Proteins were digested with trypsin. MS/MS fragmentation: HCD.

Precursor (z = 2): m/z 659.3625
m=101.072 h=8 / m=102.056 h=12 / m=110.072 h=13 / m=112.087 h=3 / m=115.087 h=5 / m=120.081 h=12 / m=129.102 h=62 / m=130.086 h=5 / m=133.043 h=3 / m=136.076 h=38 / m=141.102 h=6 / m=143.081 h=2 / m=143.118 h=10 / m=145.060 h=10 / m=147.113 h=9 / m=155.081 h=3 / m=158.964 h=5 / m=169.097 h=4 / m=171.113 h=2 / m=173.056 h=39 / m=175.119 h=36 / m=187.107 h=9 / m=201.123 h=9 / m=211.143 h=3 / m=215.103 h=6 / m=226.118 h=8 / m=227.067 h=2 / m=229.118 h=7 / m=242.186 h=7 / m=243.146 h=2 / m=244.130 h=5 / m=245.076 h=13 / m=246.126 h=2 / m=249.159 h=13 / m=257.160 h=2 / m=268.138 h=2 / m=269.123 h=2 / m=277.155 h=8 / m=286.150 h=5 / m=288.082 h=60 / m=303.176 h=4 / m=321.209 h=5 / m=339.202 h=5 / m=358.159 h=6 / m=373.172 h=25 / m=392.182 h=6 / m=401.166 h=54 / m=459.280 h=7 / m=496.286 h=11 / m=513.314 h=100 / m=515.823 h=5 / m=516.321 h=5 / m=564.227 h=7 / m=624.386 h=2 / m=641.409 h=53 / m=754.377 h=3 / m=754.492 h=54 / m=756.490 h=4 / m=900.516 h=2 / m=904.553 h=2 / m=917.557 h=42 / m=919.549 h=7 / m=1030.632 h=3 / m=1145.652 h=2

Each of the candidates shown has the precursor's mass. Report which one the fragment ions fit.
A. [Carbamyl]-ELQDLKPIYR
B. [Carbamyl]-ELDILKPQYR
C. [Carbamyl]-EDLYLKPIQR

The answer is [Carbamyl]-EDLYLKPIQR, option C. Matching b and y ions: 3 for A, 6 for B and 14 for C.

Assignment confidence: high
Marked peaks: 101.072 -> immonium Q | 102.056 -> immonium E | 112.087 -> immonium R-NH3 | 136.076 -> immonium Y | 145.060 -> a1+ | 173.056 -> b1+ | 175.119 -> y1+ | 201.123 -> int DL-CO | 211.143 -> int PI | 229.118 -> int DL | 242.186 -> int LK | 249.159 -> int LY-CO | 277.155 -> int LY | 286.150 -> y2-NH3+ | 288.082 -> b2+ | 303.176 -> y2+ | 321.209 -> y5++ | 339.202 -> int PIQ | 373.172 -> a3+ | 392.182 -> int DLY | 401.166 -> b3+ | 459.280 -> y7++ | 496.286 -> y4-NH3+ | 513.314 -> y4+ | 515.823 -> y8++ | 516.321 -> y8++ isotope | 564.227 -> b4+ | 624.386 -> y5-NH3+ | 641.409 -> y5+ | 754.492 -> y6+ | 917.557 -> y7+ | 1030.632 -> y8+